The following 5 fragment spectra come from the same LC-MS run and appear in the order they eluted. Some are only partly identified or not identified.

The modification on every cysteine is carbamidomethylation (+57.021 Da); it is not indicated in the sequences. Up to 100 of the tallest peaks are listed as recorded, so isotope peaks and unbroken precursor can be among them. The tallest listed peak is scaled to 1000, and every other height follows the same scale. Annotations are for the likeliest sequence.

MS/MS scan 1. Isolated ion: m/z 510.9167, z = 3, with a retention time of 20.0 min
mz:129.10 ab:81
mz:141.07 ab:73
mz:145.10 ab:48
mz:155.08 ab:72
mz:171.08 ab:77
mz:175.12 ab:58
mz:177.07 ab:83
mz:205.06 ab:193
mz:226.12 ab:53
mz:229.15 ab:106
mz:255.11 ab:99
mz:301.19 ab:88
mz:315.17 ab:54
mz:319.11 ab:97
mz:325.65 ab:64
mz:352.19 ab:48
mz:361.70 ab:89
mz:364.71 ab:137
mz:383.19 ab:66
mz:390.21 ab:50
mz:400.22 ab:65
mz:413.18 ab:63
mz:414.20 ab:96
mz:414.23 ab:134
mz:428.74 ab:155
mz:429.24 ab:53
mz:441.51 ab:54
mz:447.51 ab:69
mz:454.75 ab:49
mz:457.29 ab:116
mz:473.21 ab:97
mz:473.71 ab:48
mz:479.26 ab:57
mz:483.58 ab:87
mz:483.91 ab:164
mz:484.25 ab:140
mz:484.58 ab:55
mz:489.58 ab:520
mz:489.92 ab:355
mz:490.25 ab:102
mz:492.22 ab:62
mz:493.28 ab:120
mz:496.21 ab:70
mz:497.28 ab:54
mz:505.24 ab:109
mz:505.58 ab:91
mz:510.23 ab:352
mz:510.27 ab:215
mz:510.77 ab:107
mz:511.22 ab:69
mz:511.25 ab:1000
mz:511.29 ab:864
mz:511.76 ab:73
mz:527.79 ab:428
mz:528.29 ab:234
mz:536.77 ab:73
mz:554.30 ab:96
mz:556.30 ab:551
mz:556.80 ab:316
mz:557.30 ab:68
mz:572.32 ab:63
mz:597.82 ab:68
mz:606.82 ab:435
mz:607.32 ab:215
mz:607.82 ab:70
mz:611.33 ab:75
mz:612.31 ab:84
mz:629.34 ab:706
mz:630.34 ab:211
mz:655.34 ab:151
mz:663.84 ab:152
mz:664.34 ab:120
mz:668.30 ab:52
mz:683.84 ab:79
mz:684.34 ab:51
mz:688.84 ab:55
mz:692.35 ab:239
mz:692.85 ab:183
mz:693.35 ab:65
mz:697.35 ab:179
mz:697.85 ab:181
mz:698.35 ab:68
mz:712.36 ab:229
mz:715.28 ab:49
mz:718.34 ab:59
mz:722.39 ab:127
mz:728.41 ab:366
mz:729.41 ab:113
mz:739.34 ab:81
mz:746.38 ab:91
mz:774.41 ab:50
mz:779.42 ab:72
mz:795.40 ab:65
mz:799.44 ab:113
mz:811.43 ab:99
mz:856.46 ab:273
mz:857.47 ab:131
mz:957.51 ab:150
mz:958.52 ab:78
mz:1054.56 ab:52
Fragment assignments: {"301.19": "y3 +GPK", "457.29": "y4 +R", "229.15": "y4^2+", "572.32": "y5 +D", "629.34": "y6 +G", "315.17": "y6^2+", "728.41": "y7 +V", "364.71": "y7^2+", "799.44": "y8 +A", "400.22": "y8^2+", "856.46": "y9 +G", "428.74": "y9^2+", "957.51": "y10 +T", "479.26": "y10^2+", "1054.56": "y11 +P", "527.79": "y11^2+", "556.30": "y12^2+ +G", "606.82": "y13^2+ +T", "663.84": "y14^2+ +N", "692.35": "y15^2+ +G", "205.06": "b2 +M[+15.9949]G", "319.11": "b3 +N", "129.10": "y1-H2O", "554.30": "y5-H2O", "611.33": "y6-H2O", "612.31": "y6-NH3", "597.82": "y13-H2O^2+", "683.84": "y15-NH3^2+", "141.07": "b2-CH4SO", "255.11": "b3-CH4SO", "413.18": "b5-CH4SO", "510.23": "b6-CH4SO", "668.30": "b8-CH4SO", "715.28": "b8-NH3", "739.34": "b9-CH4SO", "177.07": "a2", "489.58": "precursor-CH4SO^3+", "505.24": "precursor-NH3^3+", "155.08": "internal GP", "429.24": "y9^2+ M+1", "489.92": "precursor-CH4SO^3+ M+1", "490.25": "precursor-CH4SO^3+ M+2", "505.58": "precursor-NH3^3+ M+1", "528.29": "y11^2+ M+1", "556.80": "y12^2+ M+1", "557.30": "y12^2+ M+2", "607.32": "y13^2+ M+1", "607.82": "y13^2+ M+2", "630.34": "y6 M+1", "664.34": "y14^2+ M+1", "684.34": "y15-NH3^2+ M+1", "692.85": "y15^2+ M+1", "693.35": "y15^2+ M+2", "729.41": "y7 M+1", "857.47": "y9 M+1", "958.52": "y10 M+1"}
Best candidate: M[+15.9949]GNTGPTGAVGDRGPK (0.99)
Calculated mass: 1529.7256 Da | Precursor error: +1.7 ppm | Explained intensity: 62% | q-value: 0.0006 | Protein: Collagen alpha-2(IV) chain (COL4A2, P08572) | Species: Homo sapiens

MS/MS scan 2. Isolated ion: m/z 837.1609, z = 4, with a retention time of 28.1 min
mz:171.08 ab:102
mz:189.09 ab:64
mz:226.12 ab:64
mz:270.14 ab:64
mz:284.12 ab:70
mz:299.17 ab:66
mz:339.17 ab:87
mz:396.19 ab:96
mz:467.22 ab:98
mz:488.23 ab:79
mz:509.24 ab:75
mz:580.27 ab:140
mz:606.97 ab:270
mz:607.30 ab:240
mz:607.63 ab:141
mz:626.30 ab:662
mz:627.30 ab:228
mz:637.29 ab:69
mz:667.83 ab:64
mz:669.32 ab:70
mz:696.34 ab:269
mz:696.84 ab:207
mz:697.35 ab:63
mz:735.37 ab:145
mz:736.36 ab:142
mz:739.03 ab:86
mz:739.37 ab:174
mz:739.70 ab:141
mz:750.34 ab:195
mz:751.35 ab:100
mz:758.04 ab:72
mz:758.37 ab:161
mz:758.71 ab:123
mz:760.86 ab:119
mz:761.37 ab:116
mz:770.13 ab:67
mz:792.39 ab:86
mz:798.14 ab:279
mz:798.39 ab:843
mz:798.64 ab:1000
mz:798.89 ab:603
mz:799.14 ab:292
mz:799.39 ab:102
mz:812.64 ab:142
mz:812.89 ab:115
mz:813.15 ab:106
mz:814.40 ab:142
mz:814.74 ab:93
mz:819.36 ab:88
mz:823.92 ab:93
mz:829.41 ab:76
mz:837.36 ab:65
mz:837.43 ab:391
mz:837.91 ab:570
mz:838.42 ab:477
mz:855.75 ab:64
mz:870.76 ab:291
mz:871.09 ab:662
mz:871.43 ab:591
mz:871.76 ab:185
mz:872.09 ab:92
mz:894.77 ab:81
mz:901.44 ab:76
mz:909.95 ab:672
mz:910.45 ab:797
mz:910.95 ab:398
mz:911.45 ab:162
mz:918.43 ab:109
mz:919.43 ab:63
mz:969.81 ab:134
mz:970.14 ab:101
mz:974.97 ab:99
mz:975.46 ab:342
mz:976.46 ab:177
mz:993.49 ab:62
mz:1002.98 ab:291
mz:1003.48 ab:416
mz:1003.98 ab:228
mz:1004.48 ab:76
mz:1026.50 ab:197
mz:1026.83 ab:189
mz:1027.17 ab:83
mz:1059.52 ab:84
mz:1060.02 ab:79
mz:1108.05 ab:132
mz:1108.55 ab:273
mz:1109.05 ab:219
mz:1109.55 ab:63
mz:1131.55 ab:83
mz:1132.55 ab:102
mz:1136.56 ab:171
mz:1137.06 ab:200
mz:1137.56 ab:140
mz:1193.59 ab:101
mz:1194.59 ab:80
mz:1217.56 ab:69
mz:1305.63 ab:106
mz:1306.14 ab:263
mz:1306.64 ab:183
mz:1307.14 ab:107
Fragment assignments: {"626.30": "y6", "667.83": "y13^2+", "696.34": "y14^2+ +G", "760.86": "y15^2+ +E", "909.95": "y18^2+ +P[+15.9949]GK", "606.97": "y18^3+", "1002.98": "y20^2+ +GE", "1059.52": "y21^2+ +L", "1108.05": "y22^2+ +P", "739.03": "y22^3+", "1136.56": "y23^2+ +G", "758.04": "y23^3+", "1305.63": "y27^2+", "870.76": "y27^3+", "798.14": "y34^4+", "270.14": "b3 +VGP[+15.9949]", "1003.48": "b12", "1131.55": "b14 +AG", "901.44": "y18-NH3^2+", "226.12": "internal GPA", "284.12": "internal GP[+15.9949]P[+15.9949]", "299.17": "internal P[+15.9949]GK", "339.17": "internal P[+15.9949]GPA", "396.19": "internal P[+15.9949]GPAG", "467.22": "internal P[+15.9949]GPAGA", "509.24": "internal P[+15.9949]P[+15.9949]GPAG", "607.30": "y18^3+ M+1", "607.63": "y18^3+ M+2", "627.30": "y6 M+1", "696.84": "y14^2+ M+1", "697.35": "y14^2+ M+2", "739.37": "y22^3+ M+1", "739.70": "y22^3+ M+2", "758.37": "y23^3+ M+1", "758.71": "y23^3+ M+2", "761.37": "y15^2+ M+1", "798.39": "y34^4+ M+1", "798.64": "y34^4+ M+2", "798.89": "y34^4+ M+3", "871.09": "y27^3+ M+1", "871.43": "y27^3+ M+2", "871.76": "y27^3+ M+3", "910.45": "y18^2+ M+1", "910.95": "y18^2+ M+2", "911.45": "y18^2+ M+3", "1004.48": "b12 M+1", "1060.02": "y21^2+ M+1", "1108.55": "y22^2+ M+1", "1109.05": "y22^2+ M+2", "1109.55": "y22^2+ M+3", "1132.55": "b14 M+1", "1137.06": "y23^2+ M+1", "1137.56": "y23^2+ M+2", "1306.14": "y27^2+ M+1", "1306.64": "y27^2+ M+2", "1307.14": "y27^2+ M+3"}
Best candidate: VGP[+15.9949]P[+15.9949]GPAGAP[+15.9949]GPAGPLGEP[+15.9949]GKEGPP[+15.9949]GLRGDP[+15.9949]GSHGR (0.70)

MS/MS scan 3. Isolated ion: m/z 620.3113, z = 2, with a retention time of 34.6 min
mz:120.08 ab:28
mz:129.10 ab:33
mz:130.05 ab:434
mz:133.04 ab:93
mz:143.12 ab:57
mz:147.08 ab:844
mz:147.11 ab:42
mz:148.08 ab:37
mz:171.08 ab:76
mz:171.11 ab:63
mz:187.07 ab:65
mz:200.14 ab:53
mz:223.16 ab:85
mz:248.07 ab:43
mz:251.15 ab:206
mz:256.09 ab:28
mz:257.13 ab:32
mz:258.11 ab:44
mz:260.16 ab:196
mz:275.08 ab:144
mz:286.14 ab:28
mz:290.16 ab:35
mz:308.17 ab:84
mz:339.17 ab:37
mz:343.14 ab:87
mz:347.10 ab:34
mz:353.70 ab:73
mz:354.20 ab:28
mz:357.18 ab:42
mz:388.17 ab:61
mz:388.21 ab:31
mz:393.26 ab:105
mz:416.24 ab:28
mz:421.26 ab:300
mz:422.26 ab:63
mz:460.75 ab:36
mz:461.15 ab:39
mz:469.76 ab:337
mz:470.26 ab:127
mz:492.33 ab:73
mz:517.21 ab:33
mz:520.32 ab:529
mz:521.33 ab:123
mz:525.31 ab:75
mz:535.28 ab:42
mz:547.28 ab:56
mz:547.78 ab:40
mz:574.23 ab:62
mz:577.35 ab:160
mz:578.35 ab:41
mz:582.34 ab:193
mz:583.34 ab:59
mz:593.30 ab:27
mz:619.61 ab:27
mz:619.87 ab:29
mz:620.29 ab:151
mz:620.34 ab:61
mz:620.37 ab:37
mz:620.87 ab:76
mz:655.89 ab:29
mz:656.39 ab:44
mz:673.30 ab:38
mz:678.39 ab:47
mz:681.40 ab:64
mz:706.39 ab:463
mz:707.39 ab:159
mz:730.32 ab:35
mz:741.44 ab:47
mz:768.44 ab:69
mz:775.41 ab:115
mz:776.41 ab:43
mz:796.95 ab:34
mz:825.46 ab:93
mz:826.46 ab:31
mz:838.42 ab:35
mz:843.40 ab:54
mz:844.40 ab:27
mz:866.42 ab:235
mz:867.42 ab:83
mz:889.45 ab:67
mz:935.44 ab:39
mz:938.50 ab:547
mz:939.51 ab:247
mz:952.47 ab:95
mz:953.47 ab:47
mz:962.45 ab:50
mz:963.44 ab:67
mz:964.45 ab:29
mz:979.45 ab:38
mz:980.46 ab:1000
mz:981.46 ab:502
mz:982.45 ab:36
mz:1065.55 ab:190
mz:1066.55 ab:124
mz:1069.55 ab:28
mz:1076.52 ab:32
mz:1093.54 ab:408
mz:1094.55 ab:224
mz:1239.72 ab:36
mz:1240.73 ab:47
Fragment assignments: {"147.08": "y1 +Q", "260.16": "y2 +I", "251.15": "b2 +HL", "308.17": "b3 +G", "421.26": "b4 +I", "520.32": "b5 +V", "577.35": "b6 +G", "706.39": "b7 +E", "353.70": "b7^2+", "866.42": "b8 +C", "980.46": "b9 +N", "1093.54": "b10 +I", "547.28": "b10^2+", "130.05": "y1-NH3", "357.18": "y3-NH3", "517.21": "y4-NH3", "290.16": "b3-H2O", "962.45": "b9-H2O", "963.44": "b9-NH3", "1076.52": "b10-NH3", "223.16": "a2", "393.26": "a4", "492.33": "a5", "678.39": "a7", "838.42": "a8", "952.47": "a9", "1065.55": "a10", "143.12": "internal LG-CO", "171.11": "internal LG", "187.07": "internal GE", "275.08": "internal CN", "286.14": "internal VGE", "347.10": "internal GEC", "388.17": "internal CNI", "461.15": "internal GECN", "133.04": "Imm-C(cam)", "148.08": "y1 M+1", "354.20": "b7^2+ M+1", "422.26": "b4 M+1", "521.33": "b5 M+1", "547.78": "b10^2+ M+1", "578.35": "b6 M+1", "707.39": "b7 M+1", "867.42": "b8 M+1", "953.47": "a9 M+1", "964.45": "b9-NH3 M+1", "981.46": "b9 M+1", "1066.55": "a10 M+1", "1094.55": "b10 M+1"}
Best candidate: HLGIVGECNIQ (0.99)
Calculated mass: 1238.6078 Da | Precursor error: +0.2 ppm | Explained intensity: 68% | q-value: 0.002 | Protein: Carbamoyl-phosphate synthase [ammonia], mitochondrial (CPS1, P31327) | Species: Homo sapiens

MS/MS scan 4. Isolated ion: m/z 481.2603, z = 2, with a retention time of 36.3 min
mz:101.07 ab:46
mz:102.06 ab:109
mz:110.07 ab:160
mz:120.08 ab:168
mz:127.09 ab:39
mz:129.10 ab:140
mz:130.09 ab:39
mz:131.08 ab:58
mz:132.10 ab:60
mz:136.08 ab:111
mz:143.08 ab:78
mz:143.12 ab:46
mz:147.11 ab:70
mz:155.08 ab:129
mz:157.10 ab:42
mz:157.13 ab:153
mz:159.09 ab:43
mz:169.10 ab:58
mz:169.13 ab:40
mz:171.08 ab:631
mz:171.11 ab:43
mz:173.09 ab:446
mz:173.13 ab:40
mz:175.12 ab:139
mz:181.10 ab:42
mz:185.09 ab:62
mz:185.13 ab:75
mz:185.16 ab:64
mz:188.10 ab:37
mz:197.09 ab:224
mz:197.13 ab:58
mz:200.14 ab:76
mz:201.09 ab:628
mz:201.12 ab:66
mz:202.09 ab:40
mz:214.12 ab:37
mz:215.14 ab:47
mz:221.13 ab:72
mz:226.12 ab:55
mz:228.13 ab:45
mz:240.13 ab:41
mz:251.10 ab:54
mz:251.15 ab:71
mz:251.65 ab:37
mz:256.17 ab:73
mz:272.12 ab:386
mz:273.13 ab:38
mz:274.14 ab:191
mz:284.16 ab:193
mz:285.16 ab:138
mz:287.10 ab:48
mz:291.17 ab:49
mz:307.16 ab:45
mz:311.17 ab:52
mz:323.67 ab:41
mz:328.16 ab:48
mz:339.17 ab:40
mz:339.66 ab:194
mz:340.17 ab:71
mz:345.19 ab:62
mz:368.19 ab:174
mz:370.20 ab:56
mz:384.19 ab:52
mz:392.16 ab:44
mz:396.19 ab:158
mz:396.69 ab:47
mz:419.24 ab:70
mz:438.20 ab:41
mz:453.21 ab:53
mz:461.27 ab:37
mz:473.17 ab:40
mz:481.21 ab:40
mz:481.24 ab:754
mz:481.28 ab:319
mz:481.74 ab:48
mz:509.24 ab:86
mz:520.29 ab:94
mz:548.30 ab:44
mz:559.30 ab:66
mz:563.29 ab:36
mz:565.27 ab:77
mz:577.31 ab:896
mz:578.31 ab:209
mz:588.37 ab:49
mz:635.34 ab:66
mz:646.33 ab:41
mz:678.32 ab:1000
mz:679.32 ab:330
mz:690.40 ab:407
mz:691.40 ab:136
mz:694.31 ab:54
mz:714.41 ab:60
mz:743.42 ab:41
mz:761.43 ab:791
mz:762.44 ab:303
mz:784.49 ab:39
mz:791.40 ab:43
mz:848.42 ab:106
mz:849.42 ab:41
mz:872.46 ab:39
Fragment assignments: {"175.12": "y1 +R", "419.24": "y3 +LM", "520.29": "y4 +T", "577.31": "y5 +G", "690.40": "y6 +L", "761.43": "y7 +A", "201.09": "b2 +AE", "272.12": "b3 +A", "559.30": "y5-H2O", "743.42": "y7-H2O", "872.46": "y8-H2O", "173.09": "a2", "102.06": "Imm-E", "202.09": "b2 M+1", "273.13": "b3 M+1", "578.31": "y5 M+1", "691.40": "y6 M+1", "762.44": "y7 M+1"}
Best candidate: AEALGTLMR (0.99)
Calculated mass: 960.5063 Da | Precursor error: -0.2 ppm | Explained intensity: 36% | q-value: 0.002 | Protein: D-3-phosphoglycerate dehydrogenase (PHGDH, O43175) | Species: Homo sapiens

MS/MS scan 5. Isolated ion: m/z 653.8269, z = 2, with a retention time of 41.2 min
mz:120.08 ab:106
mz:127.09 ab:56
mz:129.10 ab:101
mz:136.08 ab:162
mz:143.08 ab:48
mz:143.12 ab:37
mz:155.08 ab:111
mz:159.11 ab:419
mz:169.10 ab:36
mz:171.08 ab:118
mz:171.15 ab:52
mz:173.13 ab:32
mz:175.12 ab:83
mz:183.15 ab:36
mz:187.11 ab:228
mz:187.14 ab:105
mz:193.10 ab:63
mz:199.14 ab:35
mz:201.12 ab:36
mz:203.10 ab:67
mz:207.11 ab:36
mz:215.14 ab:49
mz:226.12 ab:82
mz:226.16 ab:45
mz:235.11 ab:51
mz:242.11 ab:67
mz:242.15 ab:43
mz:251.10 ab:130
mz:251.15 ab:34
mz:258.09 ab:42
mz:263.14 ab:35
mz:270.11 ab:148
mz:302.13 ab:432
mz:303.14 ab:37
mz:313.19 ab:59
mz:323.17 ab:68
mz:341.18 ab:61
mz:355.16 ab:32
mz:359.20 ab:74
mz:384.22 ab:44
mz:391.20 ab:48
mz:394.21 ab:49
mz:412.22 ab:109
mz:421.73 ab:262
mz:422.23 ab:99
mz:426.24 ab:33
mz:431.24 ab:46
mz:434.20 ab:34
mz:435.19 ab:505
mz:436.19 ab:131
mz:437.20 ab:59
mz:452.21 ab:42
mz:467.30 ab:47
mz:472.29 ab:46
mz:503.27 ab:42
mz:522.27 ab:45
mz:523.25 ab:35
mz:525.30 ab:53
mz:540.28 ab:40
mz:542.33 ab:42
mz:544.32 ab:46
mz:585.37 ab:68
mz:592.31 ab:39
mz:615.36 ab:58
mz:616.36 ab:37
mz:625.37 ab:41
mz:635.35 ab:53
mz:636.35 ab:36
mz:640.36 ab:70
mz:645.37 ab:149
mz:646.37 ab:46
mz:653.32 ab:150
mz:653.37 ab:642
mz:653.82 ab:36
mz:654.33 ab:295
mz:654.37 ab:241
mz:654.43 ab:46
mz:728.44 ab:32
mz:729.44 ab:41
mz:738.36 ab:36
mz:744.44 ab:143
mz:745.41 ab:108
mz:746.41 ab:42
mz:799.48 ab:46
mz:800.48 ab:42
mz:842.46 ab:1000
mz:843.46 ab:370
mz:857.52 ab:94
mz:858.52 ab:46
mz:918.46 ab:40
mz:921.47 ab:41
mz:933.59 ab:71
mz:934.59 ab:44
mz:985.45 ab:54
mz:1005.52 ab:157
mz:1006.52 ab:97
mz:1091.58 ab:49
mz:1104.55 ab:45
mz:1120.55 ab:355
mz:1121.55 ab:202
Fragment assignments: {"203.10": "y2 +PS", "359.20": "y3 +R", "472.29": "y4 +L", "585.37": "y5 +L", "745.41": "y6 +C", "842.46": "y7 +P", "421.73": "y7^2+", "1005.52": "y8 +Y", "503.27": "y8^2+", "1120.55": "y9 +D", "187.11": "b2 +SV", "302.13": "b3 +D", "1104.55": "b9", "169.10": "b2-H2O", "159.11": "a2", "653.82": "precursor^2+", "258.09": "internal PC", "640.36": "internal PCLLR", "136.08": "Imm-Y", "303.14": "b3 M+1", "422.23": "y7^2+ M+1", "746.41": "y6 M+1", "843.46": "y7 M+1", "1006.52": "y8 M+1", "1121.55": "y9 M+1"}
Best candidate: SVDYPCLLRPS (0.99)
Calculated mass: 1305.6387 Da | Precursor error: +0.4 ppm | Explained intensity: 43% | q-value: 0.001 | Protein: Carbamoyl-phosphate synthase [ammonia], mitochondrial (CPS1, P31327) | Species: Homo sapiens

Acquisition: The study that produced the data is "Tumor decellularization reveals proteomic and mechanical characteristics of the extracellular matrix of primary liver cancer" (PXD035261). Species of origin: Homo sapiens. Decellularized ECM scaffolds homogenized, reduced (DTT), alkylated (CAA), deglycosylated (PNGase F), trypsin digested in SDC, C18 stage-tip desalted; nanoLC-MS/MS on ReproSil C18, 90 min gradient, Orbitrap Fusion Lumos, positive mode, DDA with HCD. Digestion was done with trypsin. The mass spectrometer used was Orbitrap Fusion Lumos, with HCD as the fragmentation method.